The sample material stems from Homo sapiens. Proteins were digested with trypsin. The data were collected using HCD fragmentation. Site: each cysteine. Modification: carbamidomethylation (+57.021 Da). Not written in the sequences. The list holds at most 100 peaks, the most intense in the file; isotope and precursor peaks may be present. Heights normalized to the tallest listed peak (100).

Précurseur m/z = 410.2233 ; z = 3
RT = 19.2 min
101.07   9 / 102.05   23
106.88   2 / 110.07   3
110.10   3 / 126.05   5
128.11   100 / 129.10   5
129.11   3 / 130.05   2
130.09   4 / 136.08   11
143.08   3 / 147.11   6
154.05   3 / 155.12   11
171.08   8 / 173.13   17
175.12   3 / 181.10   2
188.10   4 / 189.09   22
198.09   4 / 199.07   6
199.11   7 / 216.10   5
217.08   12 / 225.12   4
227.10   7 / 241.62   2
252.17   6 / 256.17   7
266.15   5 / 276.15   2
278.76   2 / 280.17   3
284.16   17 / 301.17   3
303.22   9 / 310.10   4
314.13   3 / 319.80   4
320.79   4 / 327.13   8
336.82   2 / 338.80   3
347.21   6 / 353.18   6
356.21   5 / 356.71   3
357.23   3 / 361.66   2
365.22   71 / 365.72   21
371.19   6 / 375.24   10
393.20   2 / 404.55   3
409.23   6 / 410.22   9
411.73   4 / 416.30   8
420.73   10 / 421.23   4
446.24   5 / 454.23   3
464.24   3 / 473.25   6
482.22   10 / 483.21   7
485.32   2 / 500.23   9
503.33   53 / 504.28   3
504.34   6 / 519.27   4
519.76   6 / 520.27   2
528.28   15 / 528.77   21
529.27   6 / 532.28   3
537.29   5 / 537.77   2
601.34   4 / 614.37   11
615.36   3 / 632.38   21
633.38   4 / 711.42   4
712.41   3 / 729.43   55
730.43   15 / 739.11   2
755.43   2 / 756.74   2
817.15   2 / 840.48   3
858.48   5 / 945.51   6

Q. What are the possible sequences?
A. [+42.0106]-LQSEPESIRK, probability 99%

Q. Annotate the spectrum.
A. 101.07 -> imm. Q, 102.05 -> imm. E, 128.11 -> a1, 129.10 -> y1-H2O, 129.11 -> a1 isotope, 130.09 -> y1-NH3, 147.11 -> y1, 188.10 -> internal QS-CO, 189.09 -> internal SE-CO, 198.09 -> internal QS-H2O, 199.07 -> internal SE-H2O, 199.11 -> internal EP-CO, 216.10 -> internal QS, 217.08 -> internal SE, 227.10 -> internal EP, 252.17 -> y4²⁺, 256.17 -> a2, 266.15 -> b2-H2O, 284.16 -> b2, 303.22 -> y2, 314.13 -> internal SEP, 353.18 -> b3-H2O, 356.21 -> y6-H2O²⁺, 356.71 -> y6-NH3²⁺, 357.23 -> internal SIR, 365.22 -> y6²⁺, 365.72 -> y6²⁺ isotope, 371.19 -> b3, 404.55 -> prec-NH3³⁺, 410.22 -> prec³⁺, 416.30 -> y3, 420.73 -> y7-H2O²⁺, 421.23 -> y7-H2O²⁺ isotope, 473.25 -> y8²⁺, 482.22 -> b4-H2O, 483.21 -> b4-NH3, 485.32 -> y4-H2O, 500.23 -> b4, 503.33 -> y4, 504.34 -> y4 isotope, 528.28 -> y9-H2O²⁺, 528.77 -> y9-NH3²⁺, 529.27 -> y9-NH3²⁺ isotope, 537.29 -> y9²⁺, 614.37 -> y5-H2O, 632.38 -> y5, 633.38 -> y5 isotope, 711.42 -> y6-H2O, 729.43 -> y6, 730.43 -> y6 isotope, 858.48 -> y7, 945.51 -> y8

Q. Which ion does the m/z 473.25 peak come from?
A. The signal at m/z 473.25 corresponds to y8²⁺, namely the last 8 residues (SEPESIRK), charge 2+.

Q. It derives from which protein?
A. Clathrin light chain A (CLTA, P09496), residues 103 to 112.